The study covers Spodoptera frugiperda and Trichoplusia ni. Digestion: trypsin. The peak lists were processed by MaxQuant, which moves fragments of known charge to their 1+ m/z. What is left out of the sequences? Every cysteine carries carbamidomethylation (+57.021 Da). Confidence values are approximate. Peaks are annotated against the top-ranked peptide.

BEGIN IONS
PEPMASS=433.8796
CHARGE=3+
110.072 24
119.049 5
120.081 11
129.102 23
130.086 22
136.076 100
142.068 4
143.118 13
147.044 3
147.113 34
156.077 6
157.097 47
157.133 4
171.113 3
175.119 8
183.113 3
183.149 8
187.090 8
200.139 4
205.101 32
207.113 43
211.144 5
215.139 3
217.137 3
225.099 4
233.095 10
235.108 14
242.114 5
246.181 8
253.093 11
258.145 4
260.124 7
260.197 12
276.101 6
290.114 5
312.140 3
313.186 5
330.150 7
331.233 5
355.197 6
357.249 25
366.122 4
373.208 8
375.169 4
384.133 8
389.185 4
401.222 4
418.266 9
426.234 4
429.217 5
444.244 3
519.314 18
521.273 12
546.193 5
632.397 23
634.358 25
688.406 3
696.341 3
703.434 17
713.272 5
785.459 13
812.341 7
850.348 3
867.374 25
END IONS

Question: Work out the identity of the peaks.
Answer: 147.11 (y1), 260.20 (y2), 357.25 (y3), 688.41 (y6), 785.46 (y7), 713.27 (b6), 129.10 (y1-H2O), 130.09 (y1-NH3), 110.07 (H immonium)

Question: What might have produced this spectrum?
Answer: MMDHPTMVPIK
How sure: firm, 99%

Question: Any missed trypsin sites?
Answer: None.

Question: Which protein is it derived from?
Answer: RNA helicase (LOC118265968, A0A9R0DPA6, Spodoptera frugiperda), residues 355 to 365 (not unique: other genes encoding it, 1).

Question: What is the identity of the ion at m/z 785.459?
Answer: The ion y7 gives the peak at m/z 785.459; it corresponds to the last 7 residues (PTMVPIK), charge 1+.

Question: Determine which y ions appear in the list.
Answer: y1, y2, y3, y6 and y7.